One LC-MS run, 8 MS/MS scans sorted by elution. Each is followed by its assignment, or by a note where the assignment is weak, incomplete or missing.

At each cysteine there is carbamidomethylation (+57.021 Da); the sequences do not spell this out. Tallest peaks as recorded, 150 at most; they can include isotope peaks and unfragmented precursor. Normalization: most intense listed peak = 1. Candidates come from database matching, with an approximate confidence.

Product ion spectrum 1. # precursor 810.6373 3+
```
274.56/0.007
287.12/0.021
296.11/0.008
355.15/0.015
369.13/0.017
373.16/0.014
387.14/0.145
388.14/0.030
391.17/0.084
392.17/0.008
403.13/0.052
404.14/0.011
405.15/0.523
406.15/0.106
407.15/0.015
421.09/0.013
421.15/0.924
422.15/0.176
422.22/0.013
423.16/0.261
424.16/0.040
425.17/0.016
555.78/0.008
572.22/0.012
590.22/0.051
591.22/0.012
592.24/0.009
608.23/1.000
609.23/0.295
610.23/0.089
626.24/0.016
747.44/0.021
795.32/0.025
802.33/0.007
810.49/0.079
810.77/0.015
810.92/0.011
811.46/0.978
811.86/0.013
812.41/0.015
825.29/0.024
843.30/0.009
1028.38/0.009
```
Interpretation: not identified

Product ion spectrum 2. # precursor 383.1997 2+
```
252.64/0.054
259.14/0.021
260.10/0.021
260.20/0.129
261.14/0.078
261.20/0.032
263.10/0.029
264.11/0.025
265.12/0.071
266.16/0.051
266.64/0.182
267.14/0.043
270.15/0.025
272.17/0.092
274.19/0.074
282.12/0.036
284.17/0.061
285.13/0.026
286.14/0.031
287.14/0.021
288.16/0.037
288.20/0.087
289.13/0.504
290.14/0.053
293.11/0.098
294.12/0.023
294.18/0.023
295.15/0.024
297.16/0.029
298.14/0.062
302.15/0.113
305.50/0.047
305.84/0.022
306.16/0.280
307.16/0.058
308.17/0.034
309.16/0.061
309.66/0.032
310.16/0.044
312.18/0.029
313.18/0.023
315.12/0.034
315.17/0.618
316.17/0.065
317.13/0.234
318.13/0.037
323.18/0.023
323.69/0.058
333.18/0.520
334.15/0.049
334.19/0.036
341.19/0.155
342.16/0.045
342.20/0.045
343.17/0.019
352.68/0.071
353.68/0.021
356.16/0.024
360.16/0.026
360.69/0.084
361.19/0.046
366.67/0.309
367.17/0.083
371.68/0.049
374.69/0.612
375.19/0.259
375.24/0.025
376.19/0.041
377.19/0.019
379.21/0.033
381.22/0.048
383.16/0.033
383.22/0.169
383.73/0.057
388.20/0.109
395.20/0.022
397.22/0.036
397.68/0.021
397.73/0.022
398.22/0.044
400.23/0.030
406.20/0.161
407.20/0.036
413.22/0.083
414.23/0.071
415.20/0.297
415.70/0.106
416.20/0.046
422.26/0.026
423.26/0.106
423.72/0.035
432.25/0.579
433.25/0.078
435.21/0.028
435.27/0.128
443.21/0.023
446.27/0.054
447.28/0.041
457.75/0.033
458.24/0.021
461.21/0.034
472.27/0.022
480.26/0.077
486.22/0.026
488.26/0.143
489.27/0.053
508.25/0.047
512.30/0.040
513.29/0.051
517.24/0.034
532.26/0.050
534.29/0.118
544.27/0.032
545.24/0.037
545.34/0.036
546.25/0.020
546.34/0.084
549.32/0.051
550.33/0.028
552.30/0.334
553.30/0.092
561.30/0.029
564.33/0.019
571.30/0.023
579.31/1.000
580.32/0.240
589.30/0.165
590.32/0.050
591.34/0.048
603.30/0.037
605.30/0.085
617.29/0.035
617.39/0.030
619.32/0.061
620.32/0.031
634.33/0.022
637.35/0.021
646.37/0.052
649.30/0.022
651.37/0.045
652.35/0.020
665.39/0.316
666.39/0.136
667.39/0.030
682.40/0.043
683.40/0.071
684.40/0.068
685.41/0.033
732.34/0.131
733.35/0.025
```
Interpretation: not identified

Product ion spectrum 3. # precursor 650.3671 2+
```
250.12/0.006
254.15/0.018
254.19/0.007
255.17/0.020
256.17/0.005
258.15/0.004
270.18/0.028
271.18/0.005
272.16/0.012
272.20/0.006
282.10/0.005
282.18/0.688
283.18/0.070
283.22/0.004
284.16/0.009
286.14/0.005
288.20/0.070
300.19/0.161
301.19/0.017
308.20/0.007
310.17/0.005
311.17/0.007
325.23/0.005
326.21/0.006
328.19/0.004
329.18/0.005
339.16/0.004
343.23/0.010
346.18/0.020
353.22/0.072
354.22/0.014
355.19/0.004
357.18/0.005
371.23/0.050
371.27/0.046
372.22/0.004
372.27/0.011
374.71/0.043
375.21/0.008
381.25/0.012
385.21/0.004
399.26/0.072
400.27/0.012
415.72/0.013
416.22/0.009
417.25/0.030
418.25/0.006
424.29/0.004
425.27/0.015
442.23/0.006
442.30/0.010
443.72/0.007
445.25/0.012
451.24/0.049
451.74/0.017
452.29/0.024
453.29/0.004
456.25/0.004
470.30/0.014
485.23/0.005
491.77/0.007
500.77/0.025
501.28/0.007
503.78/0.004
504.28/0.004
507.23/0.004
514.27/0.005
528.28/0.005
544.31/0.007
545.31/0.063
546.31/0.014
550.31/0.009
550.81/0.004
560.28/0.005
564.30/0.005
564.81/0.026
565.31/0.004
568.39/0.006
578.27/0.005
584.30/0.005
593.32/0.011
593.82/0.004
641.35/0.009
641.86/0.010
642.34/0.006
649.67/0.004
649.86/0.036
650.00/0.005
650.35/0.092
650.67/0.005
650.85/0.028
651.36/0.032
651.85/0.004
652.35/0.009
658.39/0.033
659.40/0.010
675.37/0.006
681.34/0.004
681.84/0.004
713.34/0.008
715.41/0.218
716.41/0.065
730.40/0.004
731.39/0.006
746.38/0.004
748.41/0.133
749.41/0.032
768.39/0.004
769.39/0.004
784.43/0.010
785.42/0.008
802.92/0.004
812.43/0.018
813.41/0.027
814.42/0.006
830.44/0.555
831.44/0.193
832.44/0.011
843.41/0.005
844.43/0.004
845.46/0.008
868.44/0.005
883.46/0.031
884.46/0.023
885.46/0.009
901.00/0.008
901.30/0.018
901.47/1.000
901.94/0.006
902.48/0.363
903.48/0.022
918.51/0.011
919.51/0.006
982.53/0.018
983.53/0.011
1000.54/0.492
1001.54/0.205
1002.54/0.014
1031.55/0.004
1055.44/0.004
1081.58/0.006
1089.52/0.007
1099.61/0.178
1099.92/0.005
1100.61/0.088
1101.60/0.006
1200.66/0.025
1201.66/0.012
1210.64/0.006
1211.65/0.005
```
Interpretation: LSVVAEQLANQK
Est. probability: 0.45
Could also be: LVSVAEQLANQK 0.30
Two adjacent residues could be the other way round.
Assigned peaks, assuming the first: y2-NH3 at 258.15; int VVA at 270.18; int VVA isotope at 271.18; a3 at 272.20; b3-H2O at 282.18; b3-H2O isotope at 283.18; b3 at 300.19; b3 isotope at 301.19; b4-H2O at 381.25; b4 at 399.26; y7^2 at 415.72; y7^2 isotope at 416.22; int AEQL at 442.23; a5 at 442.30; y8^2 at 451.24; y8^2 isotope at 451.74; b5-H2O at 452.29; b5-H2O isotope at 453.29; b5 at 470.30; y9-H2O^2 at 491.77; y9^2 at 500.77; y9^2 isotope at 501.28; y10^2 at 550.31; y10^2 isotope at 550.81; y7-H2O at 812.43; y7-NH3 at 813.41; y7-NH3 isotope at 814.42; y7 at 830.44; y7 isotope at 831.44; y7 2nd isotope at 832.44; y8-H2O at 883.46; y8 at 901.47; y8 isotope at 902.48; y8 2nd isotope at 903.48; y9-H2O at 982.53; y9-H2O isotope at 983.53; y9 at 1000.54; y9 isotope at 1001.54; y9 2nd isotope at 1002.54; y10 at 1099.61; y10 isotope at 1100.61
Apparently also in the isolation window: VM[+15.9949]VVVSDTGQGIPPEHLR, 3+, precursor 650.67. Ions: y2 at 288.20; b3 at 346.18; b5 at 544.31; y5 at 651.36; y6 at 748.41; y8 at 918.51; b11 at 1089.52

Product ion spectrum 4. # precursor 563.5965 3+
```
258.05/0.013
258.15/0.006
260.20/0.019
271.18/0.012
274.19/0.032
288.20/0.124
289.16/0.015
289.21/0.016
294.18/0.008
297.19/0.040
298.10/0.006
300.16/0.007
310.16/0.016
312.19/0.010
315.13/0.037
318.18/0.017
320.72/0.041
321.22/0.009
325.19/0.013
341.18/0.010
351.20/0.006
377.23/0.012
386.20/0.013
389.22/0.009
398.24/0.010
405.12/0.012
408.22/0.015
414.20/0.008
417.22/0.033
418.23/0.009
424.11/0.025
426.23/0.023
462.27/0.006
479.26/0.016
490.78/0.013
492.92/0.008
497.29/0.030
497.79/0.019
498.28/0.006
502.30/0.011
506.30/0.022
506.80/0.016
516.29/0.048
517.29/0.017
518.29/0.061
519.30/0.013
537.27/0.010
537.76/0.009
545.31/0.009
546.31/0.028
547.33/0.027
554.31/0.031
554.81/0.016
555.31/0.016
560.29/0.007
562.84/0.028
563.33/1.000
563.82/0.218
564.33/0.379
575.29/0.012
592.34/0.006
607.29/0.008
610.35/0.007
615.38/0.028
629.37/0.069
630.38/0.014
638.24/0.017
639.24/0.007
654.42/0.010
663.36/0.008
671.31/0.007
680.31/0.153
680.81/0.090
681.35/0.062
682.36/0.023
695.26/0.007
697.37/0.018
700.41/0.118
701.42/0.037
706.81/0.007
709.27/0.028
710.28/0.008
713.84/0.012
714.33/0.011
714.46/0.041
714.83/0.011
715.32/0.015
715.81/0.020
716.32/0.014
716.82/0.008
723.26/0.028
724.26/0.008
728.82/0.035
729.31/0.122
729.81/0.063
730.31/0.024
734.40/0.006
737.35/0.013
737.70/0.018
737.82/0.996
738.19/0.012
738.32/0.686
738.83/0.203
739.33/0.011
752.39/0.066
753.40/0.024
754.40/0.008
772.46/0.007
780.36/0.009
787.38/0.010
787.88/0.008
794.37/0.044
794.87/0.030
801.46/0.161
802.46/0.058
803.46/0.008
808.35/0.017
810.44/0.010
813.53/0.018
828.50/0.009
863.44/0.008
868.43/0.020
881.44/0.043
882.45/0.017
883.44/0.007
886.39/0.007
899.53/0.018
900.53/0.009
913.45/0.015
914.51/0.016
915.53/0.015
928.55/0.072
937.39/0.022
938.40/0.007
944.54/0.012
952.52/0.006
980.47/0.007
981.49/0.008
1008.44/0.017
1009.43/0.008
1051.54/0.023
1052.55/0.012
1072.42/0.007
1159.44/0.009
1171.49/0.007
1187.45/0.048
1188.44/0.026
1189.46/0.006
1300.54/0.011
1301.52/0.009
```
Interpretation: none found
Seems to contain ions of: GGPLTALVQNR, 2+, precursor 563.32. Ions: y2 at 289.16; b4 at 325.19; b5 at 426.23; y4 at 516.29; y5 at 629.37; y6 at 700.41; y7 at 801.46

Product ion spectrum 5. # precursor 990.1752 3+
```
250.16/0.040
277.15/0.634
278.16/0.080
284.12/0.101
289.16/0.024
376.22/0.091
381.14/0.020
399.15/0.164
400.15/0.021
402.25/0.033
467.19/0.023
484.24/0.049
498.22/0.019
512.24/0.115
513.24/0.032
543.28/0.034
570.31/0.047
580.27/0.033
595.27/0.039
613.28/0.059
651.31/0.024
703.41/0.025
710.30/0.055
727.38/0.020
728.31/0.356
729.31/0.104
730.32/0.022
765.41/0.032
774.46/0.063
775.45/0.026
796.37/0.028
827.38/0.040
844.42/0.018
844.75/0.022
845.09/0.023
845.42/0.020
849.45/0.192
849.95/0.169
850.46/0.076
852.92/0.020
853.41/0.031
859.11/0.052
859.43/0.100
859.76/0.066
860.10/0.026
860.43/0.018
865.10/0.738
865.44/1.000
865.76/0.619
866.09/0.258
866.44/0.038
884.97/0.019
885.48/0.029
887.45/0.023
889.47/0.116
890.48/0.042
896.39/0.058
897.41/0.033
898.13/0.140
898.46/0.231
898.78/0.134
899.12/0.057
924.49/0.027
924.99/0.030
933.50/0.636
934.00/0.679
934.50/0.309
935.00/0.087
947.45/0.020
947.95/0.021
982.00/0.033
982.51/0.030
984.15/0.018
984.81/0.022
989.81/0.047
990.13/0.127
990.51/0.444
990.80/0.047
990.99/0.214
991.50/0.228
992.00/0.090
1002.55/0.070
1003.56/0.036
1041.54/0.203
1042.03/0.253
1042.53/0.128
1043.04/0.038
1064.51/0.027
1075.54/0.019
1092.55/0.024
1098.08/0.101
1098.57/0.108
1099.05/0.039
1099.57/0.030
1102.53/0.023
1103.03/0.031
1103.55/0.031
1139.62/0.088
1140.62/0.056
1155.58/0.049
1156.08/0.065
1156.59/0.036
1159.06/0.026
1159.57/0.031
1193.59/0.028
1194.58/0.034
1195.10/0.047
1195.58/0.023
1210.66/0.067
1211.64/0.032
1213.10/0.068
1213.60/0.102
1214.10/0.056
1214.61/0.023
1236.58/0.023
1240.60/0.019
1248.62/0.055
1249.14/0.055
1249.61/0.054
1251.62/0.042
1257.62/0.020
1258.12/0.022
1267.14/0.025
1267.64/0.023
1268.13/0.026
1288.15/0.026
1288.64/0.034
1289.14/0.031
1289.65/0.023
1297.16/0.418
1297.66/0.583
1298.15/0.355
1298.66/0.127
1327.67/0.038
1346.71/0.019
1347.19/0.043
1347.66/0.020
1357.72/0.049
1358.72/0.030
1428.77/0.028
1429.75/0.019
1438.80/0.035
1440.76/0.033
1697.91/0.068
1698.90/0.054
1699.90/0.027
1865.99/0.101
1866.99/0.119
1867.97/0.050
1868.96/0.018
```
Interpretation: unassigned

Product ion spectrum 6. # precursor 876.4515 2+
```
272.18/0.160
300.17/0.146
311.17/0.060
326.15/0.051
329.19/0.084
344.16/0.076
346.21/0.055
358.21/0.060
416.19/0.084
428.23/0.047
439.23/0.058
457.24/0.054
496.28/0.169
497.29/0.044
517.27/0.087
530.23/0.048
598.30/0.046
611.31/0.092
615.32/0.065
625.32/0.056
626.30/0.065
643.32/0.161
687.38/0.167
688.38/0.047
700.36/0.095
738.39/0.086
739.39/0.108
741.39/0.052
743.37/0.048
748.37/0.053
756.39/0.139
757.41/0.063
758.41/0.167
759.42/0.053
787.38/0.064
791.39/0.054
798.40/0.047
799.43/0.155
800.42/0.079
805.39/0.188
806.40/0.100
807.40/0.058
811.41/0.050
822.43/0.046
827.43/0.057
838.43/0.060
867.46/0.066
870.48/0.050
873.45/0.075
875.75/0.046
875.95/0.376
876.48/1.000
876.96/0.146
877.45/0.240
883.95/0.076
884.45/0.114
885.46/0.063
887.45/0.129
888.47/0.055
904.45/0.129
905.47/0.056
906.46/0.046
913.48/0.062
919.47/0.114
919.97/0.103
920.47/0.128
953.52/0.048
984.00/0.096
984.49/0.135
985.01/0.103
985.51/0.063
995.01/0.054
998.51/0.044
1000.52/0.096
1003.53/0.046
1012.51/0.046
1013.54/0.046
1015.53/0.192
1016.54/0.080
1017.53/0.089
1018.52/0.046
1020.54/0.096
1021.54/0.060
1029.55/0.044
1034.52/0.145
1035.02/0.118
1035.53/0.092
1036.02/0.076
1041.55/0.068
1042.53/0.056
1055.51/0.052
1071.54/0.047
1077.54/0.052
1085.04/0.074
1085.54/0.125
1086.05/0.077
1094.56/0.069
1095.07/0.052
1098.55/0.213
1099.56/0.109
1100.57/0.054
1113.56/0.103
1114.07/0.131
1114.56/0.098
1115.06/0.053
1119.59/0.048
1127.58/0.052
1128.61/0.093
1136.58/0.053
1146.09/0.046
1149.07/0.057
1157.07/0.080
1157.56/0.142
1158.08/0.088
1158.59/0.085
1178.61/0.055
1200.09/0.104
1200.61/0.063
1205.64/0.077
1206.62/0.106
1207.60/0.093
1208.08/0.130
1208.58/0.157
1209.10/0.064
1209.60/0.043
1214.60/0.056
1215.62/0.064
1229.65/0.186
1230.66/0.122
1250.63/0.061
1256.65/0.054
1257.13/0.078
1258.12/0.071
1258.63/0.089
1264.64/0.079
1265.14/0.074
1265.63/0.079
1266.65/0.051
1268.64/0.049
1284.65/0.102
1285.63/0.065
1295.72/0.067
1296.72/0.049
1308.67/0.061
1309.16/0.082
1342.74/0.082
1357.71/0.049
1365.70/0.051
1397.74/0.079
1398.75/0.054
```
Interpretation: not identified
Seems to contain ions of: RVEESVVNQGWITLQEAGINLDR, 3+, precursor 876.12. Ions: y4 at 517.27; y6 at 687.38; b6 at 700.36; y7 at 758.41; b7 at 799.43; y8 at 887.45; b8 at 913.48; b10 at 1098.55; y10 at 1128.61; y11 at 1229.65; y12 at 1342.74

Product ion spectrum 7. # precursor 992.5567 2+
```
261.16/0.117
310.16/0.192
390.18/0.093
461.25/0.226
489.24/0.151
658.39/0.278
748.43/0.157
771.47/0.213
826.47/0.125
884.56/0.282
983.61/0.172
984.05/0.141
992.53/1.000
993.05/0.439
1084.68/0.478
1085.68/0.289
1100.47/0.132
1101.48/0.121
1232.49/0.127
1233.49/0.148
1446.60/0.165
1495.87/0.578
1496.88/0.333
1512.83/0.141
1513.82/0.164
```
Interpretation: unassigned

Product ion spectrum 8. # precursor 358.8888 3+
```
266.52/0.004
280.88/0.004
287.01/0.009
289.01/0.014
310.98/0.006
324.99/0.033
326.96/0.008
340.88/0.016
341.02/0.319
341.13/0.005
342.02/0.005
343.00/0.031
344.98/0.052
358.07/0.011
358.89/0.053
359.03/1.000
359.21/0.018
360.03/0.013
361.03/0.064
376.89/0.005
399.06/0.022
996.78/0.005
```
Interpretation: unassigned

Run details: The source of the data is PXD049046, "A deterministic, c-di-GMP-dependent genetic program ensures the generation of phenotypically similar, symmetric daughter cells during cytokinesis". Sample source (organism): Myxococcus xanthus. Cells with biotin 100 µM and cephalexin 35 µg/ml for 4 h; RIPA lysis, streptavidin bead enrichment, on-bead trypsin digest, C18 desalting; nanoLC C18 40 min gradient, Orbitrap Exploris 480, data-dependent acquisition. The sample: material: cells; treatment: biotin 100 µM and cephalexin 35 µg/ml; time: 4 h; medium: 1% CTT liquid medium; extract: streptavidin enrichment of biotinylated proteins, on-bead tryptic digest. The digesting enzyme was trypsin. MS2 spectra: HCD, acquired on Orbitrap Exploris 480.